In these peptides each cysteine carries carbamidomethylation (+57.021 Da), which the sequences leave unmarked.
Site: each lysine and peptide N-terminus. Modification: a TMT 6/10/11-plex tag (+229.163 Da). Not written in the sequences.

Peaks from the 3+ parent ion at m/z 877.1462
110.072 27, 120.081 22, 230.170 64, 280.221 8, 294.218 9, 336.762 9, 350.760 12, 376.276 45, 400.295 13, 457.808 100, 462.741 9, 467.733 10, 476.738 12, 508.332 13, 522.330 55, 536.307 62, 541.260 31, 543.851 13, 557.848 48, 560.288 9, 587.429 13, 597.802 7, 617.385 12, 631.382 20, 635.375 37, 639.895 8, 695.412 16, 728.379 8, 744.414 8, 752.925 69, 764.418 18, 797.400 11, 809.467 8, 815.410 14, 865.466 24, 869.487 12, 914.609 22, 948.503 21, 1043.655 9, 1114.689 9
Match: KLVDEAFQDLM[Oxidation]TEVCK
Confidence: 99%
Theoretical neutral mass: 2628.4111 Da; Mass error: +2.1 ppm; Intensity explained: 77%; Backbone bonds with an ion: 15 of 15; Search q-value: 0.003; Taxon: Mus musculus; Measured neutral mass: 2628.417 Da; Order not fixed by the main ion series: none
Assignments: 457.808 -> b4^2+; 752.925 -> b9^2+; 230.170 -> intact tag; 536.307 -> y2; 522.330 -> b5^2+; 557.848 -> b6^2+; 376.276 -> y1; 635.375 -> y3; 865.466 -> y5; 120.081 -> immonium F; 914.609 -> b4; 948.503 -> y6-CH4SO; 631.382 -> b7^2+; 764.418 -> y4; 695.412 -> b8^2+; 587.429 -> b1; 400.295 -> b3^2+; 350.760 -> b2^2+; 1043.655 -> b5; 294.218 -> b1^2+; 1114.689 -> b6; 744.414 -> b9-NH3^2+; 809.467 -> b10^2+

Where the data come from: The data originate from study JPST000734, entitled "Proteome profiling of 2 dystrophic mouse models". The biological source of the sample is Mus musculus. The sample: strain: C57BL/6 background; material: tibialis anterior muscle; health: mixed: healthy and Duchenne muscular dystrophy models; multiplexed genotypes: wild type, mdx, mdx52 (3 mice each); fraction: IEF fraction 40. Enzyme used for proteolysis: trypsin. Instrument: Q Exactive (fragmentation by HCD).